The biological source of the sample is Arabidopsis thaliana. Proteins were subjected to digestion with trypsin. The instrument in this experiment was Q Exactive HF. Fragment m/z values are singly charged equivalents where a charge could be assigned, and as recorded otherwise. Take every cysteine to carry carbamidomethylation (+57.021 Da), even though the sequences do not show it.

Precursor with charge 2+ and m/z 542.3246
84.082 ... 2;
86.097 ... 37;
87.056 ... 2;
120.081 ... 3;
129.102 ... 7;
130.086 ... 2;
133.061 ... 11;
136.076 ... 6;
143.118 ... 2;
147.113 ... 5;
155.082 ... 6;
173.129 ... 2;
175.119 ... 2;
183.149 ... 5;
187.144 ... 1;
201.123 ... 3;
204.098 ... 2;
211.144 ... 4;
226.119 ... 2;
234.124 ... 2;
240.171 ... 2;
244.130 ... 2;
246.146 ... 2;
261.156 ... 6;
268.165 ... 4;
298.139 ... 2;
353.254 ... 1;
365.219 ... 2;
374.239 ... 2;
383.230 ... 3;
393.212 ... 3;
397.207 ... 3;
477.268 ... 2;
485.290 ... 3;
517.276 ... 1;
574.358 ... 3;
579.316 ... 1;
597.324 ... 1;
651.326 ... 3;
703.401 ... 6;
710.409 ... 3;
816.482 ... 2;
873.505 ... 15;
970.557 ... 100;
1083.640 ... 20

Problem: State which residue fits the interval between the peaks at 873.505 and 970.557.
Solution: The peaks are 97.052 apart, matching proline (P) with residue mass 97.053.

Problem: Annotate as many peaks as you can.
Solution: 84.08 = immonium K-17, 86.10 = immonium L/I, 87.06 = immonium N, 129.10 = y1-18, 130.09 = y1-17, 147.11 = y1, 155.08 = int PG, 173.13 = int SL-28, 183.15 = a2, 201.12 = int SL, 211.14 = b2, 240.17 = a3, 244.13 = y2-17, 261.16 = y2, 268.17 = b3, 374.24 = y3, 397.21 = int PGIQ(deam), 477.27 = y9-17^2, 574.36 = y5, 579.32 = b6-18, 597.32 = b6, 703.40 = y6, 710.41 = b7, 816.48 = y7, 873.51 = y8, 970.56 = y9, 1083.64 = prec

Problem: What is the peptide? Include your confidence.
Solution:
1) IPGIQ(deam)SLINK [99%]

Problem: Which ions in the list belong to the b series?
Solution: b2, b3, b6 and b7.

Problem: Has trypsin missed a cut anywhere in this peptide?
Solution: No missed sites.

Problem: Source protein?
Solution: Phragmoplastin DRP1A (DRP1A, P42697), residues 299 to 308; it is shared, with other genes numbering 1.